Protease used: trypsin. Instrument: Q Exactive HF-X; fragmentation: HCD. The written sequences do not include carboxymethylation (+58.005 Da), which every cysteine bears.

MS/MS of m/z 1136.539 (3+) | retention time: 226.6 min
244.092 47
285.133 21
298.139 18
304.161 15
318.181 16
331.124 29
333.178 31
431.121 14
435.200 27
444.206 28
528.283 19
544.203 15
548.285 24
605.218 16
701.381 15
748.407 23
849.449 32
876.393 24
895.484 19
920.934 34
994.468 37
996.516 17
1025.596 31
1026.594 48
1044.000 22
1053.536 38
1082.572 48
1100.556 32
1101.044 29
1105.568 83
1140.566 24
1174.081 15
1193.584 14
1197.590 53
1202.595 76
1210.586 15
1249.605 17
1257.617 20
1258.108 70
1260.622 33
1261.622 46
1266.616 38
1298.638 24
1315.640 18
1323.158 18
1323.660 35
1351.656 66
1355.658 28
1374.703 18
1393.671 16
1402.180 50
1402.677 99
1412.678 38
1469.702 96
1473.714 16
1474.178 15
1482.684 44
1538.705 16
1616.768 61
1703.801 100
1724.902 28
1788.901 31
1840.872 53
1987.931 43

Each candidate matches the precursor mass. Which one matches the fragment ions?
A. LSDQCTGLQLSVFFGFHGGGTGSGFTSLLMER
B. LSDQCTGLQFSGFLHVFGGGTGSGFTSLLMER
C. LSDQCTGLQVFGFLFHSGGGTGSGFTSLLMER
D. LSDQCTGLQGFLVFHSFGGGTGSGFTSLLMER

Best fit: D

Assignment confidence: very strong, 99%
Peak annotations: 304.161 [y2 +ER]; 435.200 [y3 +M]; 548.285 [y4 +L]; 748.407 [y6 +SL]; 849.449 [y7 +T]; 996.516 [y8 +F]; 1053.536 [y9 +G]; 1140.566 [y10 +S]; 1197.590 [y11 +G]; 1298.638 [y12 +T]; 1355.658 [y13 +G]; 1412.678 [y14 +G]; 1469.702 [y15 +G]; 1616.768 [y16 +F]; 1703.801 [y17 +S]; 1840.872 [y18 +H]; 920.934 [y18^2]; 1987.931 [y19 +F]; 994.468 [y19^2]; 1044.000 [y20^2 +V]; 1174.081 [y22^2 +FL]; 1202.595 [y23^2 +G]; 1266.616 [y24^2 +Q]; 1323.158 [y25^2 +L]; 444.206 [b4]; 605.218 [b5 +C]; 1193.584 [y23-H2O^2]; 1257.617 [y24-H2O^2]; 1258.108 [y24-NH3^2]; 1393.671 [y27-NH3^2]; 1474.178 [y28-NH3^2]; 298.139 [b3-H2O]; 244.092 [DQ internal]; 285.133 [FH internal]; 318.181 [GFL internal]; 331.124 [SDQ internal]; 1323.660 [y25^2 iso1]